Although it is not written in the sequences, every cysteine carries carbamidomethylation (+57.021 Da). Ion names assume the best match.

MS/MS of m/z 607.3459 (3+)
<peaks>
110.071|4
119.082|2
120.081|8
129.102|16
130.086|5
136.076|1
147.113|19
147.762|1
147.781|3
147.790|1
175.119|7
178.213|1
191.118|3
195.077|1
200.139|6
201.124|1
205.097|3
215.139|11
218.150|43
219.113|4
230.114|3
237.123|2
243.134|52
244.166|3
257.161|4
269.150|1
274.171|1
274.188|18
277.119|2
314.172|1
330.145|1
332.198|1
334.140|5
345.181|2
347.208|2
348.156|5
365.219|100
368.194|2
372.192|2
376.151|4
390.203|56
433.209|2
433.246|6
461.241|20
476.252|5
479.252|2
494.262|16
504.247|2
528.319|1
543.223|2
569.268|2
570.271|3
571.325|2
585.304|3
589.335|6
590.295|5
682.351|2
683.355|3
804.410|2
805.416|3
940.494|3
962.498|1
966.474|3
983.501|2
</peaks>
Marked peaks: no assignments
ID: none found
Observed mass: 1819.016 Da

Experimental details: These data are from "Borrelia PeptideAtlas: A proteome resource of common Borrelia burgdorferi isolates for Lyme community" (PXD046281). The sample was prepared from Borreliella burgdorferi. Recorded for this sample: run type: fraction series; strain: B31-5A4; extract: total proteome, high pH reversed-phase fractionation; fraction: fraction 9.